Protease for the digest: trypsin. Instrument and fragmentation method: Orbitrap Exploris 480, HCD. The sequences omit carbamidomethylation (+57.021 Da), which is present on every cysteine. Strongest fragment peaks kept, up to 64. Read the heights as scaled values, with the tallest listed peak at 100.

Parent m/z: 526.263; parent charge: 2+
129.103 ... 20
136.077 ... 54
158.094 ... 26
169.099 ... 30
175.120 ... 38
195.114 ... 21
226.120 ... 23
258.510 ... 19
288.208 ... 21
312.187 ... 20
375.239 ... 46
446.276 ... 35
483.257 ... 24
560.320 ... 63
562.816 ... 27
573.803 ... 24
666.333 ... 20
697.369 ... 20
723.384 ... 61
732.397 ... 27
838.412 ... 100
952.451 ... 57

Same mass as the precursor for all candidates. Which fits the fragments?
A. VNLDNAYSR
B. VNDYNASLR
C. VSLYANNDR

Option B: VNDYNASLR. Per candidate, the matched b and y ions number 3 for A, 8 for B and 2 for C.

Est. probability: 99%
Fragment matches: 175.120 -> y1+, 288.208 -> y2+, 375.239 -> y3+, 446.276 -> y4+, 560.320 -> y5+, 723.384 -> y6+, 838.412 -> y7+, 952.451 -> y8+, 158.094 -> y1-NH3+, 136.077 -> imm(Y)